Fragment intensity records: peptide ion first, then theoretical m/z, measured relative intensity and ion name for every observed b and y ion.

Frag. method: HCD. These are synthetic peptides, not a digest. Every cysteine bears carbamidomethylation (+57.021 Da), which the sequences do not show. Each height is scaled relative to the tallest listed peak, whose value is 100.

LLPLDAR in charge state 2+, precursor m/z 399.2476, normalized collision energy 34
[175.1190] 49.5 = y1+, [227.1754] 8.0 = b2+, [246.1561] 100.0 = y2+, [286.1635] 27.5 = y5++,
[361.1830] 27.1 = y3+, [474.2671] 30.5 = y4+, [571.3198] 48.5 = y5+

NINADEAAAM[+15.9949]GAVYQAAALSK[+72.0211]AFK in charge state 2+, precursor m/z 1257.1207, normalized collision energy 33
[147.1128] 19.1 = y1+, [228.1343] 61.8 = b2+, [294.1812] 24.4 = y2+, [342.1772] 37.0 = b3+,
[365.2183] 37.7 = y3+, [413.2143] 28.2 = b4+, [528.2413] 13.9 = b5+, [565.3344] 29.6 = y4+,
[652.3665] 100.0 = y5+, [657.2839] 15.8 = b6+, [728.3210] 10.6 = b7+, [765.4505] 54.8 = y6+,
[799.3581] 25.0 = b8+, [836.4876] 72.0 = y7+, [870.3952] 10.4 = b9+, [907.5247] 59.4 = y8+,
[978.5618] 63.9 = y9+, [1017.4306] 8.1 = b10+, [1106.6205] 42.0 = y10+, [1145.4891] 8.4 = b12+,
[1269.6837] 75.6 = y11+, [1368.7522] 50.9 = y12+, [1439.7893] 16.2 = y13+, [1496.8108] 73.4 = y14+,
[1643.8462] 23.8 = y15+, [1714.8833] 27.2 = y16+, [1785.9204] 10.4 = y17+, [1856.9575] 14.9 = y18+

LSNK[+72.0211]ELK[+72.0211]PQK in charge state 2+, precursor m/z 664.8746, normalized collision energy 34
[147.1128] 25.6 = y1+, [201.1234] 12.7 = b2+, [275.1714] 6.3 = y2+, [315.1663] 13.8 = b3+,
[372.2242] 100.0 = y3+, [515.2824] 7.9 = b4+, [572.3402] 17.7 = y4+, [644.3250] 6.2 = b5+,
[685.4243] 11.0 = y5+, [814.4669] 31.1 = y6+, [1014.5830] 13.9 = y7+, [1128.6259] 15.7 = y8+,
[1182.6365] 4.3 = b9+, [1215.6580] 9.6 = y9+